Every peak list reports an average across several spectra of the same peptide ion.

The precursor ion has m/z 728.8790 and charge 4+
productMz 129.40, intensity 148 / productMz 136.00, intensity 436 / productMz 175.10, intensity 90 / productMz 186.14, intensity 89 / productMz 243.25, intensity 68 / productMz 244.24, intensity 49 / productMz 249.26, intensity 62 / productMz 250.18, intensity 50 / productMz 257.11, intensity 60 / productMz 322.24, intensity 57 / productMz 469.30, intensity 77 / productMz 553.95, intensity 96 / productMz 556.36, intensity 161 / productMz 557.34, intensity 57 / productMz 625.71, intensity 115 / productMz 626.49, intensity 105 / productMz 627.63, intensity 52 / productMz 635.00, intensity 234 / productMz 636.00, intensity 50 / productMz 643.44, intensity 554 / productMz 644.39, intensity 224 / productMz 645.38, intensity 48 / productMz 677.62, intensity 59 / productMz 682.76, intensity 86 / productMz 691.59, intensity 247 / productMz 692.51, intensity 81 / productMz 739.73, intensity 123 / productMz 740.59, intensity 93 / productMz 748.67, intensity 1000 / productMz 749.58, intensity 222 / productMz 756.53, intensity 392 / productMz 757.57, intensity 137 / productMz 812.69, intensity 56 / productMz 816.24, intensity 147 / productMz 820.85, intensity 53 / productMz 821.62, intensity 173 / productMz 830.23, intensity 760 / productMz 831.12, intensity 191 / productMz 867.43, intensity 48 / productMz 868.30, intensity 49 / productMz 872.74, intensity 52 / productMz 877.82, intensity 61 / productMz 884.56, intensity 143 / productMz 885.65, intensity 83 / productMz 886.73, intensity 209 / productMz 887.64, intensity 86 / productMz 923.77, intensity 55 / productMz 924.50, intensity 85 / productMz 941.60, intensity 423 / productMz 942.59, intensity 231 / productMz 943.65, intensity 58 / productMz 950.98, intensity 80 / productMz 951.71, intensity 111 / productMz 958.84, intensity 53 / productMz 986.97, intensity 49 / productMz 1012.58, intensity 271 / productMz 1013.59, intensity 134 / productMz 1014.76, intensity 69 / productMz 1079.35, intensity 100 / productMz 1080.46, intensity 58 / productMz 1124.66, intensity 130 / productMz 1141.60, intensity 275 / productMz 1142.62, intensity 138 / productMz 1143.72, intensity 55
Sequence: KDFPRPPLESTINYLEAGQLSSFFR
Match confidence: very high
PTMs: none
Formula: C134H202N34O39
Peak identities:
productMz 129.40, intensity 148, label unknown / productMz 136.00, intensity 436, label imm. Y / productMz 175.10, intensity 90, label y1 / productMz 186.14, intensity 89, label unknown / productMz 243.25, intensity 68, label unknown / productMz 244.24, intensity 49, label b2 / productMz 249.26, intensity 62, label unknown / productMz 250.18, intensity 50, label unknown / productMz 257.11, intensity 60, label unknown / productMz 322.24, intensity 57, label y2 / productMz 469.30, intensity 77, label y3 / productMz 553.95, intensity 96, label b14+++ / productMz 556.36, intensity 161, label y4 / productMz 557.34, intensity 57, label y4 M+1 / productMz 625.71, intensity 115, label unknown / productMz 626.49, intensity 105, label unknown / productMz 627.63, intensity 52, label unknown / productMz 635.00, intensity 234, label b11++ / productMz 636.00, intensity 50, label unknown / productMz 643.44, intensity 554, label y5 / productMz 644.39, intensity 224, label unknown / productMz 645.38, intensity 48, label unknown / productMz 677.62, intensity 59, label unknown / productMz 682.76, intensity 86, label unknown / productMz 691.59, intensity 247, label b12++ / productMz 692.51, intensity 81, label unknown / productMz 739.73, intensity 123, label unknown / productMz 740.59, intensity 93, label unknown / productMz 748.67, intensity 1000, label b13++ / productMz 749.58, intensity 222, label unknown / productMz 756.53, intensity 392, label y6 / productMz 757.57, intensity 137, label y6 M+1 / productMz 812.69, intensity 56, label unknown / productMz 816.24, intensity 147, label unknown / productMz 820.85, intensity 53, label unknown / productMz 821.62, intensity 173, label unknown / productMz 830.23, intensity 760, label b14++ / productMz 831.12, intensity 191, label unknown / productMz 867.43, intensity 48, label y7-NH3 / productMz 868.30, intensity 49, label unknown / productMz 872.74, intensity 52, label unknown / productMz 877.82, intensity 61, label unknown / productMz 884.56, intensity 143, label y7 / productMz 885.65, intensity 83, label y7 M+1 / productMz 886.73, intensity 209, label b15++ / productMz 887.64, intensity 86, label unknown / productMz 923.77, intensity 55, label unknown / productMz 924.50, intensity 85, label y8-NH3 / productMz 941.60, intensity 423, label y8 / productMz 942.59, intensity 231, label y8 M+1 / productMz 943.65, intensity 58, label unknown / productMz 950.98, intensity 80, label b16++ / productMz 951.71, intensity 111, label b8 / productMz 958.84, intensity 53, label unknown / productMz 986.97, intensity 49, label unknown / productMz 1012.58, intensity 271, label y9 / productMz 1013.59, intensity 134, label y9 M+1 / productMz 1014.76, intensity 69, label unknown / productMz 1079.35, intensity 100, label b19++ / productMz 1080.46, intensity 58, label unknown / productMz 1124.66, intensity 130, label y10-NH3 / productMz 1141.60, intensity 275, label y10 / productMz 1142.62, intensity 138, label y10 M+1 / productMz 1143.72, intensity 55, label unknown

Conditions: Organism of origin: Zea mays. Precursors were fragmented using HCD. Fragments were measured at unit resolution, so match them within 0.5 m/z.